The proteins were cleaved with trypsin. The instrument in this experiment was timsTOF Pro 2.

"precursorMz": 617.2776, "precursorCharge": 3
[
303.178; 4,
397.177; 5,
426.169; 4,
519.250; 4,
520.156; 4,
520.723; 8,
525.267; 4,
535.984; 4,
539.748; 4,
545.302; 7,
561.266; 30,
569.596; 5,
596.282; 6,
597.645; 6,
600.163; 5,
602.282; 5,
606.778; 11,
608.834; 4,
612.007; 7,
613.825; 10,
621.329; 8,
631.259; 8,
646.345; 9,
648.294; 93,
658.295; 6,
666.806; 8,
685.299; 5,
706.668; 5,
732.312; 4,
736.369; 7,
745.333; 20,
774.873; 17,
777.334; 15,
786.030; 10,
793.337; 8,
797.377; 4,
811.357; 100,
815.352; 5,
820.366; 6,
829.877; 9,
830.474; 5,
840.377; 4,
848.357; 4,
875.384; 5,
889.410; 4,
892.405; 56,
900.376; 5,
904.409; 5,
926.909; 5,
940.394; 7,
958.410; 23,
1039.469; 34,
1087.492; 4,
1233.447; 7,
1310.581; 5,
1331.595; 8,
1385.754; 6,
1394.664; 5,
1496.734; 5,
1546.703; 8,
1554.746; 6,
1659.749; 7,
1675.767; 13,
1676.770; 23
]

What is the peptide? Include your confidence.
1) SSESKPEFFYSEEQR, probability 0.99

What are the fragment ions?
303.178 → y2+
561.266 → y4+
648.294 → y5+
811.357 → y6+
958.410 → y7+
1331.595 → y10+
1546.703 → y12+
1675.767 → y13+
519.250 → b5+
745.333 → b7+
892.405 → b8+
1039.469 → b9+
631.259 → y5-NH3+
793.337 → y6-H2O+
397.177 → y6-H2O++
1087.492 → y8-H2O+
829.877 → y13-NH3++
875.384 → b8-NH3+
1676.770 → y13+ isotope

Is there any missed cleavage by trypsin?
No site was missed.

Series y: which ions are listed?
y2, y4, y5, y6, y7, y10, y12 and y13.

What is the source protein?
Protein FAM83G (FAM83G, A6ND36), residues 18 to 32.

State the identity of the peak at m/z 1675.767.
That's y13+ at m/z 1675.767, in other words the last 13 residues (ESKPEFFYSEEQR), charge 1+.